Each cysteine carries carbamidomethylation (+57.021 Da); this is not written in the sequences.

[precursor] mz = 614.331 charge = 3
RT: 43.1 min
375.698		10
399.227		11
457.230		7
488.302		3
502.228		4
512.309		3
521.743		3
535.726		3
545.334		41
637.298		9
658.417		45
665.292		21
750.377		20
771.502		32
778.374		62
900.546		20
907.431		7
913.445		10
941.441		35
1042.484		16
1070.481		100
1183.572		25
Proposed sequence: SEREYLYEILGEVIK (0.99)
Modified residues: none | Molecular formula: C84H133N19O27 | Monoisotopic mass: 1839.9618 Da | Matched intensity: 92% | Bond coverage: 7 of 14 | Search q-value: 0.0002 | Neutral mass: 1839.971 Da
Interpreted peaks:
mz,ion
399.23,internal LGEV
502.23,b4
545.33,y5
637.30,a5
658.42,y6
665.29,b5
750.38,a6
771.50,y7
778.37,b6
900.55,y8
913.45,a7
941.44,b7
1042.48,a8
1070.48,b8
1183.57,b9

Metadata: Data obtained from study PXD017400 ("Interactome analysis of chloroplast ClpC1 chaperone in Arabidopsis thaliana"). The sample analysed here came from Arabidopsis thaliana. The sample: material: rosette leaf, StrepTactin affinity eluate. Enzymatic digestion was performed using trypsin. Acquired on Q Exactive.